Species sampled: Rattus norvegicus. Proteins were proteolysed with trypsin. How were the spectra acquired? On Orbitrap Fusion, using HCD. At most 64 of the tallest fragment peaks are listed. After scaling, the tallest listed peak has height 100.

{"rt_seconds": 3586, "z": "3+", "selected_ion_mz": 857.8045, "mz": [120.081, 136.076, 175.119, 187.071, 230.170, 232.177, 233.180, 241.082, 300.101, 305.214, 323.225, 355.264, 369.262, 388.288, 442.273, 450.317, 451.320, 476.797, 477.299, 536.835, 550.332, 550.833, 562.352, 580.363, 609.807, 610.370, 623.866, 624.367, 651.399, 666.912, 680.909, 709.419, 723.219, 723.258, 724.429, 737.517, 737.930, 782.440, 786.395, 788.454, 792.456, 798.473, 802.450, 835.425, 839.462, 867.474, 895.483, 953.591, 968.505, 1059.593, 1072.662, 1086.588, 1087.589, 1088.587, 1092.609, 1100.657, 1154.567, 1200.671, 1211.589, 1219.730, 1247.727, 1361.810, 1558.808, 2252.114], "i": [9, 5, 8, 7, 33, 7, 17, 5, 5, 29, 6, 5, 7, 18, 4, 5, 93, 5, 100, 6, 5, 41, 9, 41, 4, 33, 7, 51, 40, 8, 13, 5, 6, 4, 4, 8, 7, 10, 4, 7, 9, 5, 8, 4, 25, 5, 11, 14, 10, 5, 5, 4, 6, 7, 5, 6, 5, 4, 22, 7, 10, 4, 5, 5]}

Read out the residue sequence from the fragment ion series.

Precursor: m/z 857.8045; charge: 3+; neutral mass: 2570.392 Da.

y ladder as read from the C-terminus, with water plus a proton (19.018) as the base:
y1 451.320: +432.302 = K(+304.21)
y2 580.363: +129.043 = E
y3 651.399: +71.036 = A
y4 782.440: +131.041 = M
y5 839.462: +57.022 = G
y6 968.505: +129.043 = E
y? 1154.567: +186.062 = a gap consistent with W, or A + D, or E + G
y? 1211.589: +57.022 = G
MH+ minus the last y ion: 1359.81 = a gap of unknown composition

b series, read from the N-terminus, starting from a proton (1.007):
b1 737.517: +736.510 = K(+304.21) with the terminal +304.21
b3 953.591: +216.074 = a gap consistent with D + T, or E + S
b4 1100.657: +147.066 = F
b5 1247.727: +147.070 = F

Across the two ladders, b 1247.727 to the complement of y 1211.589: 113.09 = L/I

These steps get as far as [TMTpro]-K[TMTpro]<gap 216.074>FFLG<gap 186.062>EGMAEK[TMTpro], leaving the gaps open. Leu and Ile weigh the same, so both are written L.

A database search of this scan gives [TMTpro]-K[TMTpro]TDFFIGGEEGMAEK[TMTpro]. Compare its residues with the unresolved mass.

TD weighs 216.075, for the gap of 216.074.
GE weighs 186.064, for the gap of 186.062.
Total: 2570.387 Da calculated, 2570.392 Da from the precursor.

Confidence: high
What each peak is: {"477.30": "b3++", "451.32": "y1", "624.37": "b5++", "580.36": "y2", "550.83": "b4++", "651.40": "y3", "305.21": "cleaved tag", "839.46": "y5", "1211.59": "y9", "953.59": "b3", "680.91": "b6++", "895.48": "b11++", "1247.73": "b5", "968.51": "y6", "782.44": "y4", "562.35": "y2-H2O", "120.08": "F immonium", "737.52": "b1", "802.45": "b9++", "187.07": "internal-GE", "1219.73": "a5", "369.26": "b1++", "737.93": "b8++", "1100.66": "b4", "1072.66": "a4", "1154.57": "y8", "709.42": "b7++"}